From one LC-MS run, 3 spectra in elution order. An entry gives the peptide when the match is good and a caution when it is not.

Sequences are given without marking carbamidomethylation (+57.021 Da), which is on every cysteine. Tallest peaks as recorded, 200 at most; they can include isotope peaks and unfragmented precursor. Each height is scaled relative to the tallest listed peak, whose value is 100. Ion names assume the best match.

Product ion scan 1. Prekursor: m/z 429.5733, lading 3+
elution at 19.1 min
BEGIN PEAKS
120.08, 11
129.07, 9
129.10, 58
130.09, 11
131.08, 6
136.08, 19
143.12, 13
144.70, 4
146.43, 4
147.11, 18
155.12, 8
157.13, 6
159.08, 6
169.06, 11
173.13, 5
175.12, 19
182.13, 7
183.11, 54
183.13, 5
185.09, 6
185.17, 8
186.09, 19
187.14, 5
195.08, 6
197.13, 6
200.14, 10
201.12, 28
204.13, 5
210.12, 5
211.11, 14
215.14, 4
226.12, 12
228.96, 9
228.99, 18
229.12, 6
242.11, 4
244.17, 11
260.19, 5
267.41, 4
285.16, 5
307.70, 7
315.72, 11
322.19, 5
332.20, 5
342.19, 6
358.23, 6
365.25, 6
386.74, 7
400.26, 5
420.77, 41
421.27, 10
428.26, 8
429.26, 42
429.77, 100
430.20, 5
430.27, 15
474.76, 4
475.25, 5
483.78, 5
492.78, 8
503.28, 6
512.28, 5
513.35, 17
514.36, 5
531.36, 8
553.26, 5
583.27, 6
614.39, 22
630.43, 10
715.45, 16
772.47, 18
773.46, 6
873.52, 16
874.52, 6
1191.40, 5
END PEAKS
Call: unknown
Observed mass: 1285.698 Da
Seems to contain ions of: QVGQTGTTIRPK/3 at m/z 429.25, with 147.11: y1 | 244.17: y2 | 285.16: b3 | 513.35: y4 | 614.39: y5 | 715.45: y6 | 772.47: y7 | 873.52: y8

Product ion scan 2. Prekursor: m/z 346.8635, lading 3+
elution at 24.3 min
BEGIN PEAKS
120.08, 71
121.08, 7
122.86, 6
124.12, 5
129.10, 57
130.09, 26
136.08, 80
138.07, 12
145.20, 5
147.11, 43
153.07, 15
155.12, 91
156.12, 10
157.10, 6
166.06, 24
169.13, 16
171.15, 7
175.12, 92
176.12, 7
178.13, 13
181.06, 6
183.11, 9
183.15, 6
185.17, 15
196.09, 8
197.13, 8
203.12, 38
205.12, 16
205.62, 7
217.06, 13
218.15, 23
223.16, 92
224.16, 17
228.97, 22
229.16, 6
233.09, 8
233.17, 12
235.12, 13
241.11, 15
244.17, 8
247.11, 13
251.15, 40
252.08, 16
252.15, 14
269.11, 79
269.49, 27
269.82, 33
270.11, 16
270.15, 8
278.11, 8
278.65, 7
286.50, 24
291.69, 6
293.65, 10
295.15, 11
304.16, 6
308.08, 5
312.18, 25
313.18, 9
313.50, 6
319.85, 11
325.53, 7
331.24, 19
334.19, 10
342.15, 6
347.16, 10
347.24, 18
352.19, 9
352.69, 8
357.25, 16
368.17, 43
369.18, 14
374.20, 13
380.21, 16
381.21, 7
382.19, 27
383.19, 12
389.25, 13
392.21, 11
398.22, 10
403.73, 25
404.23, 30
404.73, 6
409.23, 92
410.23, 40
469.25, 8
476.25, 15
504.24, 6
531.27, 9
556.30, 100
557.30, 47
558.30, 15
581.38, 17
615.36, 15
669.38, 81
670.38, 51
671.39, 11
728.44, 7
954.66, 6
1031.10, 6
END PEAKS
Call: none found
Observed mass: 1037.569 Da

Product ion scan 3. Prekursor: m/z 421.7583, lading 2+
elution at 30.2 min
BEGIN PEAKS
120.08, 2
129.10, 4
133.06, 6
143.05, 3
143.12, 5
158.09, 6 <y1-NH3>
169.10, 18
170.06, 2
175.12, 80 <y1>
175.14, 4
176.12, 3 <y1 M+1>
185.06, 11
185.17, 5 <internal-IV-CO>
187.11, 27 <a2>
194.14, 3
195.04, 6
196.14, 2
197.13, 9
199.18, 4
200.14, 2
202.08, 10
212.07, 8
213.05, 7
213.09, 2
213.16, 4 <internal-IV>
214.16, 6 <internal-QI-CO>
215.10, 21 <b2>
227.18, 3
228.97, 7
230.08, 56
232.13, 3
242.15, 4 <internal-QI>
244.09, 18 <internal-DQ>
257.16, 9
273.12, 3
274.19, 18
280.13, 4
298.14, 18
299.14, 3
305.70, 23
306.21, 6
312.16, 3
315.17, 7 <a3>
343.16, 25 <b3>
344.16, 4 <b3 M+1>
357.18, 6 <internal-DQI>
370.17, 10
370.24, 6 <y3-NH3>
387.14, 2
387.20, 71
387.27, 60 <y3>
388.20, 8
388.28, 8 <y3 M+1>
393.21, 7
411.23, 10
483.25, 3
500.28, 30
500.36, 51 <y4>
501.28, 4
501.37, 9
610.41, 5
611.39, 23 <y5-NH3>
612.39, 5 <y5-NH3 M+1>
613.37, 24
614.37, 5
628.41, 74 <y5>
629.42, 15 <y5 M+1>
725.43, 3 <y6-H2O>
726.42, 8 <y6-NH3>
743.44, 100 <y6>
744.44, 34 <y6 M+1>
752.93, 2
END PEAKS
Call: VDQIVIR
Assignment confidence: likely, 75%
Not ruled out: VDQIIVR [unlikely, 10%]
The order of two neighbouring residues is in doubt.
Observed mass: 841.502 Da

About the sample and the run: Recorded for this sample: organism: Metallosphaera javensis; material: whole cells; treatment: none (host monoculture). Digested with trypsin. Precursors were fragmented using HCD; instrument: Orbitrap Exploris 480.